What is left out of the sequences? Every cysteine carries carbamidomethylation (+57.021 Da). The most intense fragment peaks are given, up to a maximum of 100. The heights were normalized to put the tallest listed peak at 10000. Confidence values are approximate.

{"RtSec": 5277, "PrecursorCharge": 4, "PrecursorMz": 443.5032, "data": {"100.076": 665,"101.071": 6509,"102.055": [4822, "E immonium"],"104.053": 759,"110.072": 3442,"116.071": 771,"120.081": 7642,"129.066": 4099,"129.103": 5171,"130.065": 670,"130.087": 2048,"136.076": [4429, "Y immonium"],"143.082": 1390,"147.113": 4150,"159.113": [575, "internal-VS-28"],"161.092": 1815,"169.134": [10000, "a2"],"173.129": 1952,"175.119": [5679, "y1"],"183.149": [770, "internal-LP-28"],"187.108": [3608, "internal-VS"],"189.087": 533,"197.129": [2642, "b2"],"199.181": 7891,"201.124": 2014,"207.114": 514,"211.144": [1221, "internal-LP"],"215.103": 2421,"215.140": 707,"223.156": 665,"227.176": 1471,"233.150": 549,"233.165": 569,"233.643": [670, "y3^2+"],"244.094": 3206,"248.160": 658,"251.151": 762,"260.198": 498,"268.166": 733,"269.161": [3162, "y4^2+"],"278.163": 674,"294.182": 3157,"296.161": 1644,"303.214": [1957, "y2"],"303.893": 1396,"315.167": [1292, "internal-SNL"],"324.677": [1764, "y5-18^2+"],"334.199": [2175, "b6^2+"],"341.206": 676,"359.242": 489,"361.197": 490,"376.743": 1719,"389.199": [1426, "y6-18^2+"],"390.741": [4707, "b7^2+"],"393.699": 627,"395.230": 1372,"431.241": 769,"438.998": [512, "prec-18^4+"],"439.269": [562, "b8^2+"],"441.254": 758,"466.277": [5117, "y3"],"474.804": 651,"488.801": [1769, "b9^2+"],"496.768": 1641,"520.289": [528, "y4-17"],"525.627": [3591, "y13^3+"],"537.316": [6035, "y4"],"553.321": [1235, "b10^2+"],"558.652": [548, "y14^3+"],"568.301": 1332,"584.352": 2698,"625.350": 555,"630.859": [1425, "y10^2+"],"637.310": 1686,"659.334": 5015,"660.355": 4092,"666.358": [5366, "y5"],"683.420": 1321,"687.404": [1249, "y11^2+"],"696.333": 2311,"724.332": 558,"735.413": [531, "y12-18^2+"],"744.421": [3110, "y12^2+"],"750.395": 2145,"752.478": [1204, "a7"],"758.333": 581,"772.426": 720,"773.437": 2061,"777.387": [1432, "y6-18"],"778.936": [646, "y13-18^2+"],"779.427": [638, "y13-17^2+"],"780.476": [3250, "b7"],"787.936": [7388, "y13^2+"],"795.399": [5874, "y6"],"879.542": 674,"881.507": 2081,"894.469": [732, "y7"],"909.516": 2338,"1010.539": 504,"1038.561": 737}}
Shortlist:
- PVSNLRLPVEEAYKR 99%
Mods: none
Error: +2.7 ppm
Share of listed intensity explained: 48%
Bonds covered: 14 of 14
Taxon: Homo sapiens
Observed mass: 1769.984 Da
Residues whose order the peaks leave open: none

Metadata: This sample is of Homo sapiens origin. Sample details: material: stimulated saliva; extract: LysC and trypsin digest; method: nano-LC C18 reversed phase, Q Exactive HF, top12 DDA HCD. The fragments were produced by HCD.